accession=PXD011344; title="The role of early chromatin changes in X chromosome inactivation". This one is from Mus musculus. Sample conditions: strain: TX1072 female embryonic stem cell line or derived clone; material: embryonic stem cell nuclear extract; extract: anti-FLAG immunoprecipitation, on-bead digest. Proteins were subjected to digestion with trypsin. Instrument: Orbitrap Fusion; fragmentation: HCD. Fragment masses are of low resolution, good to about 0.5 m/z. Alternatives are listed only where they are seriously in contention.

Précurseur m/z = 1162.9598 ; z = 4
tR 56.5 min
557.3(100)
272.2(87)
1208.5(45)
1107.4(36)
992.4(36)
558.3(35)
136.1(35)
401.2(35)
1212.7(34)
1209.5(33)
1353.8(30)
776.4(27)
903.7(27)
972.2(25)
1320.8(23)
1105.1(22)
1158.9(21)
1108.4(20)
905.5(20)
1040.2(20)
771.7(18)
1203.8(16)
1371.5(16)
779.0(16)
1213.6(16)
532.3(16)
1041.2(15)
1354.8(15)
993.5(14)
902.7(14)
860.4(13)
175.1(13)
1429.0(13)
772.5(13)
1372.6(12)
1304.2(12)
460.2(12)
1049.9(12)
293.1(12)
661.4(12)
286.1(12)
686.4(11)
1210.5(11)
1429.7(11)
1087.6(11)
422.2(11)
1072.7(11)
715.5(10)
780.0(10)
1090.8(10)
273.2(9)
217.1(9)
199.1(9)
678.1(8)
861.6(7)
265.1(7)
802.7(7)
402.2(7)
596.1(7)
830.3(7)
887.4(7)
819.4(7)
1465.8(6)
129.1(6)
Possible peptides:
  KNEEMEVMEVEDEGRSGEESESESEYEEYTDSEDEMEPR picked at isotope +1, likely, 65%
  KNEEMEVMEVEDEGR[Deamidated]SGEESESESEYEEYTDSEDEMEPR, unlikely, 20%
Protein match: Microfibrillar-associated protein 1A (Mfap1a, C0HKD8)
Residues: 160-198
Taxon: Mus musculus
Precursor neutral mass: 4647.810 Da (M+1 peak)
Interpreted peaks (top candidate):
y_2	272.2
y_10	1208.5
y_9	1107.4
y_8	992.4
imm Y	136.1
y_3	401.2
b_21++	1212.7
y_10 isotope	1209.5
y_6	776.4
b_23++	1320.8
y_9 isotope	1108.4
y_7	905.5
b_18++	1040.2
y_11	1371.5
y_4	532.3
y_8 isotope	993.5
b_7	860.4
y_1	175.1
b_25++	1429.0
y_11 isotope	1372.6
y_5	661.4
y_11++	686.4
b_7 isotope	861.6
y_3 isotope	402.2
y_7-H2O	887.4